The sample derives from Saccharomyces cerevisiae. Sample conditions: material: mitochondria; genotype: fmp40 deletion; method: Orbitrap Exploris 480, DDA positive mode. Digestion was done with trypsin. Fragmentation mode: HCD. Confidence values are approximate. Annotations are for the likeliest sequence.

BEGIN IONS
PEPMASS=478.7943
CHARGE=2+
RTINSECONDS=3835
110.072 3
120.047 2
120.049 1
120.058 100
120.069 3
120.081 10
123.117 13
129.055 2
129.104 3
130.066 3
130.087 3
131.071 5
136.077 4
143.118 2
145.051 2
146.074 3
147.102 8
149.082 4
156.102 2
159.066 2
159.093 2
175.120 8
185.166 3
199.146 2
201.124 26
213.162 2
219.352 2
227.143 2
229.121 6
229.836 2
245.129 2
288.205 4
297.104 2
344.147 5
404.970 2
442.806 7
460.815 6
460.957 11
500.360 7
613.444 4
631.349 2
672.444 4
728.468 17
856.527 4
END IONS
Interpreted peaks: 175.120 -> y1, 201.124 -> a2, 229.121 -> b2, 288.205 -> y2, 344.147 -> b3, 500.360 -> y4, 613.444 -> y5, 728.468 -> y6
Ranking:
1) DIDLIVIR - very high, 98%
Calculated mass: 955.5702 Da
Precursor mass error: +4.0 ppm
Share of listed intensity explained: 25%
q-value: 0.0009
From protein: Isocitrate dehydrogenase [NAD] subunit 1, mitochondrial (IDH1, P28834)
Residues: 133-140
Taxon: Saccharomyces cerevisiae